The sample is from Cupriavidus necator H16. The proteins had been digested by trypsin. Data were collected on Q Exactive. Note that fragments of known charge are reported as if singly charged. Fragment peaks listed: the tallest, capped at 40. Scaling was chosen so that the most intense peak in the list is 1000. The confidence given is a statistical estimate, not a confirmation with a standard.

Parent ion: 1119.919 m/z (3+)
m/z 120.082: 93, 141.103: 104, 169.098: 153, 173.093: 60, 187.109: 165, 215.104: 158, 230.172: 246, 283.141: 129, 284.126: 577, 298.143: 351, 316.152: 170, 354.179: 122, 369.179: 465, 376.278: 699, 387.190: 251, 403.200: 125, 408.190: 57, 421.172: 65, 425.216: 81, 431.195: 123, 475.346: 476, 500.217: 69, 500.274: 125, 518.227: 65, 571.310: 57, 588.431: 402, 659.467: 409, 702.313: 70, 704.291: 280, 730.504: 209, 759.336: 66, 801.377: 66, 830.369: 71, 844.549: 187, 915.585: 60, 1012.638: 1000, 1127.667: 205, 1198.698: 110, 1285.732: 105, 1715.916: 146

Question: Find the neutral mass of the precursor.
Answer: A neutral mass of 3356.735 Da follows from (m/z − 1.00728) × 3.

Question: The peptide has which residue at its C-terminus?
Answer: That is lysine (K).

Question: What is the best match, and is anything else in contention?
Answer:
#1 DVTAIAGPSSEGMLVTLPADFSADPANAALVK(+229.16) (prob. 0.99)

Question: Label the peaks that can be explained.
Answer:
m/z 376.28: y1
m/z 475.35: y2
m/z 588.43: y3
m/z 659.47: y4
m/z 730.50: y5
m/z 844.55: y6
m/z 915.59: y7
m/z 1012.64: y8
m/z 1127.67: y9
m/z 1198.70: y10
m/z 1285.73: y11
m/z 1715.92: y15
m/z 215.10: b2
m/z 316.15: b3
m/z 387.19: b4
m/z 500.27: b5
m/z 571.31: b6
m/z 298.14: b3-H2O
m/z 369.18: b4-H2O
m/z 187.11: a2
m/z 141.10: internal PA-CO
m/z 169.10: internal PA
m/z 173.09: internal TA
m/z 283.14: internal PAN
m/z 284.13: internal PAD
m/z 354.18: internal PANA
m/z 421.17: internal ADFS
m/z 425.22: internal PANAA
m/z 431.20: internal EGML
m/z 518.23: internal PADFS
m/z 120.08: imm. F
m/z 230.17: intact tag

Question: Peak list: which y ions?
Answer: y1, y2, y3, y4, y5, y6, y7, y8, y9, y10, y11 and y15.

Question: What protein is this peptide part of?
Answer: ABC-type transporter, periplasmic component: HAAT family (livK1, Q0K8G3), residues 257 to 288.